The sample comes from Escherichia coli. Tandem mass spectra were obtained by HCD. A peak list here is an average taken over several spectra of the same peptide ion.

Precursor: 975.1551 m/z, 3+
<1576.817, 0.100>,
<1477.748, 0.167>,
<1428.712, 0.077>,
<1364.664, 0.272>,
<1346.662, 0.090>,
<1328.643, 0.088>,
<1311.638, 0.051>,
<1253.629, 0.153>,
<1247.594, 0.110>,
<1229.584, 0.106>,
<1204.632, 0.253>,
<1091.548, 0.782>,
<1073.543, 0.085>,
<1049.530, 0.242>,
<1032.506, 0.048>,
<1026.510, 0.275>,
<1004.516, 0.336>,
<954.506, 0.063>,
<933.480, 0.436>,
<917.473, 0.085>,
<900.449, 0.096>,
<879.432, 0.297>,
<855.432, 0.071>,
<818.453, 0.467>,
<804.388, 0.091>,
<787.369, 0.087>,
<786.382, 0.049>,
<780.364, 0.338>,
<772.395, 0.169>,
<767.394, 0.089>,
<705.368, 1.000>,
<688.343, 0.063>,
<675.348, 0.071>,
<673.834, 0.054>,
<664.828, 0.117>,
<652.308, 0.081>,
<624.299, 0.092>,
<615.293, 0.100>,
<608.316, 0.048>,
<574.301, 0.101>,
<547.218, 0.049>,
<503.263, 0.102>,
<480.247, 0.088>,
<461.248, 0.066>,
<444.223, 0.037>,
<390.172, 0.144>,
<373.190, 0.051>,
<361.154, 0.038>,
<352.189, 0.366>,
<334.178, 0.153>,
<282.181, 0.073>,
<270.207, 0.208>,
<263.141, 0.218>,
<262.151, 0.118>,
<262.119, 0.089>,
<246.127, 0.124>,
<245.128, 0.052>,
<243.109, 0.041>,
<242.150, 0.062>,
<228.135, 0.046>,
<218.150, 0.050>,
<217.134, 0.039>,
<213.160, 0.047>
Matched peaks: 262.151 -> y2, 461.248 -> y4, 608.316 -> y5, 705.368 -> y6, 818.453 -> y7, 933.480 -> y8, 1004.516 -> y9, 1091.548 -> y10, 1204.632 -> y11, 1364.664 -> y12, 1477.748 -> y13, 1576.817 -> y14, 262.119 -> b2, 503.263 -> b4, 574.301 -> b5, 675.348 -> b6, 804.388 -> b7, 917.473 -> b8, 1032.506 -> b9, 444.223 -> y4-NH3, 688.343 -> y6-NH3, 1073.543 -> y10-H2O, 1346.662 -> y12-H2O, 673.834 -> y12-H2O 2+, 786.382 -> b7-H2O, 787.369 -> b7-NH3, 900.449 -> b8-NH3, 1428.712 -> b13-H2O, 213.160 -> int(VL), 217.134 -> int(PF-CO), 242.150 -> int(QL), 243.109 -> int(NQ), 245.128 -> int(PF), 361.154 -> int(C[+57.0215]IS), 373.190 -> int(VLC[+57.0215])
Match: FNQLATEIDN[+0.9840]TVVLC[+57.0215]ISADLPFAQSR, probability 0.99
Modifications: deamidation on N10 and carbamidomethylation on C15
Chemical formula: C128H203N33O43S
Share of listed intensity explained: 59%
Bond coverage: 19 of 25
Protein: Thiol peroxidase (tpx, P0A862)
Residues: 68-93
Species: Escherichia coli
Stretches of unproven order: F1-N2, Q3-L4, N10-V12, A23-Q24, S25-R26